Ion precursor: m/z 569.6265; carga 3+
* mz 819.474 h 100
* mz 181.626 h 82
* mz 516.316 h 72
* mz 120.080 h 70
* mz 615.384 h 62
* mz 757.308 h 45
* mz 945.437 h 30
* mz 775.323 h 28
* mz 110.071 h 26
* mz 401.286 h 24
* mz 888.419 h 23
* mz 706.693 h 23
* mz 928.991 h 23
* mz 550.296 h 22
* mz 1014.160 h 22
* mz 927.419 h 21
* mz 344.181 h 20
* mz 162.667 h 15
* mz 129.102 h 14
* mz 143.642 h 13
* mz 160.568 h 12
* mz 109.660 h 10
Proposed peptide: EGDRESTLGFVDLLR
Posterior probability: 90%
PTMs: none
Chemical formula: C73H119N21O26
Monoisotopic mass: 1705.8635 Da
Precursor error: -3.4 ppm
Intensity explained: 63%
Bond coverage: 6 of 14
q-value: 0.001
Source protein: Ribulose bisphosphate carboxylase large chain (rbcL, O03042)
Protein positions: 336-350
Precursor neutral mass: 1705.858 Da
Stretches of unproven order: E1-T7, L13-R15
Interpreted peaks: immonium F at 120.08 | y3 at 401.29 | y4 at 516.32 | y5 at 615.38 | b7-H2O at 757.31 | b7 at 775.32 | y7 at 819.47 | b8 at 888.42 | b9-H2O at 927.42 | b9 at 945.44

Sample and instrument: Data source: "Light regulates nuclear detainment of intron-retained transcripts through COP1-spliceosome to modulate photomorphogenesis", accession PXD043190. Source species: Arabidopsis thaliana. Conditions of this sample: genotype: DCS2 overexpression (YFP tag); treatment: immunoprecipitation bait DCS2 (YFP tag). Protein digestion was performed with trypsin. MS2 spectra: HCD, acquired on Orbitrap Fusion.